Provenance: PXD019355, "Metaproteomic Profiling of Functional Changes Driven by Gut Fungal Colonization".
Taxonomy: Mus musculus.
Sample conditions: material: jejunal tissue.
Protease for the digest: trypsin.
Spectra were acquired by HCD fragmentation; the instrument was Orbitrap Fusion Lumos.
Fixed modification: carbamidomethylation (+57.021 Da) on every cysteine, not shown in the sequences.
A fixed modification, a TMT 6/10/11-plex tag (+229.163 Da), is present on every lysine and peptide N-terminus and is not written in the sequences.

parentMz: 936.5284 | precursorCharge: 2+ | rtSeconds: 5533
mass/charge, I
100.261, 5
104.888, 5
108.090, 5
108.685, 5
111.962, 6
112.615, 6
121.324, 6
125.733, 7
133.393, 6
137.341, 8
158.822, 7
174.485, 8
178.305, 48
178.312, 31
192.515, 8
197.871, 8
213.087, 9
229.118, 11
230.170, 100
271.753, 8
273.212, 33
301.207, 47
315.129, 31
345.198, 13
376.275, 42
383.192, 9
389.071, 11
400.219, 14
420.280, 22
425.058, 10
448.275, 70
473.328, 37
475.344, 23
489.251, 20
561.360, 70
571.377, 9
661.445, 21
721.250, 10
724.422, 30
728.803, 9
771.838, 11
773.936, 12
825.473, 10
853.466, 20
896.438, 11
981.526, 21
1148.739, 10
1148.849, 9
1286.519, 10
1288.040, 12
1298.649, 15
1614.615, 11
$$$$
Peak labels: y1 (376.28), y2 (475.34), y4 (661.45), b1 (301.21), b2 (448.28), b3 (561.36), b4 (724.42), b5 (853.47), b6 (981.53), b9 (1298.65), a1 (273.21), a2 (420.28), a5 (825.47), tag ion (230.17)
Possible identities:
  AFLYEQTESVVK 0.99
Mods: only the fixed ones
Molecular formula: C81[13C]8H140N16[15N]2O25
Theoretical neutral mass: 1871.0446 Da
Precursor error: -1.3 ppm
Share of listed intensity explained: 53%
Bond coverage: 10 of 11
Protein's organism: Mus musculus
Order not fixed by the main ion series: T7-E8